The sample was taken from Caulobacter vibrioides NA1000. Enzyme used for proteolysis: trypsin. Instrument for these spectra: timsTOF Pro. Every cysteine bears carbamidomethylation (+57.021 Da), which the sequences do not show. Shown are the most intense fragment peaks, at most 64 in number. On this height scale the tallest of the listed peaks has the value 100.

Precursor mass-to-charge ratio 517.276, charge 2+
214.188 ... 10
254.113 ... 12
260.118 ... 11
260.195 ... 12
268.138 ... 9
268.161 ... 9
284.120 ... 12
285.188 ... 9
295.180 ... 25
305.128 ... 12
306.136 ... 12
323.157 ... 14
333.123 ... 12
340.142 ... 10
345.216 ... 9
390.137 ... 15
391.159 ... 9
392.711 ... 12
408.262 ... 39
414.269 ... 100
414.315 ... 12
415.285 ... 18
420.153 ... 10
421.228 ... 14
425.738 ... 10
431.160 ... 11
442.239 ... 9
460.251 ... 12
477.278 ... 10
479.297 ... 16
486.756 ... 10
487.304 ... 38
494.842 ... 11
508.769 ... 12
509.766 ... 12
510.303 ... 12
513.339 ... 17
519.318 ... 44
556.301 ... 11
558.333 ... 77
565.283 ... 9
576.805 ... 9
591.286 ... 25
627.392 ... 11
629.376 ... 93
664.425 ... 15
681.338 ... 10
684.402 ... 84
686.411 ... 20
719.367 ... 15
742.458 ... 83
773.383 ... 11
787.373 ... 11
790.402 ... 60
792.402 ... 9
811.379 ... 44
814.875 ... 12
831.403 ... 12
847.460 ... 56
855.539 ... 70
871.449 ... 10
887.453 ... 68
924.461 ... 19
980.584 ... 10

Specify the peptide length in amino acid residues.
The peptide has 9 residues.

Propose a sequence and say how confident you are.
WYGNVPGLK (prob. 99%)

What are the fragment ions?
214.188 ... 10 n/a
254.113 ... 12 n/a
260.118 ... 11 n/a
260.195 ... 12 y2+
268.138 ... 9 n/a
268.161 ... 9 n/a
284.120 ... 12 n/a
285.188 ... 9 n/a
295.180 ... 25 n/a
305.128 ... 12 n/a
306.136 ... 12 n/a
323.157 ... 14 n/a
333.123 ... 12 n/a
340.142 ... 10 n/a
345.216 ... 9 n/a
390.137 ... 15 n/a
391.159 ... 9 n/a
392.711 ... 12 n/a
408.262 ... 39 n/a
414.269 ... 100 y4+
414.315 ... 12 n/a
415.285 ... 18 n/a
420.153 ... 10 n/a
421.228 ... 14 n/a
425.738 ... 10 n/a
431.160 ... 11 n/a
442.239 ... 9 n/a
460.251 ... 12 n/a
477.278 ... 10 n/a
479.297 ... 16 n/a
486.756 ... 10 n/a
487.304 ... 38 n/a
494.842 ... 11 n/a
508.769 ... 12 prec-NH3++
509.766 ... 12 n/a
510.303 ... 12 n/a
513.339 ... 17 y5+
519.318 ... 44 n/a
556.301 ... 11 n/a
558.333 ... 77 n/a
565.283 ... 9 n/a
576.805 ... 9 n/a
591.286 ... 25 n/a
627.392 ... 11 y6+
629.376 ... 93 n/a
664.425 ... 15 n/a
681.338 ... 10 n/a
684.402 ... 84 y7+
686.411 ... 20 n/a
719.367 ... 15 n/a
742.458 ... 83 n/a
773.383 ... 11 n/a
787.373 ... 11 n/a
790.402 ... 60 n/a
792.402 ... 9 n/a
811.379 ... 44 n/a
814.875 ... 12 n/a
831.403 ... 12 n/a
847.460 ... 56 y8+
855.539 ... 70 n/a
871.449 ... 10 n/a
887.453 ... 68 b8+
924.461 ... 19 n/a
980.584 ... 10 n/a

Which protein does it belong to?
Pyruvate dehydrogenase E1 component subunit beta (CCNA_01800, A0A0H3C950), residues 260 to 268.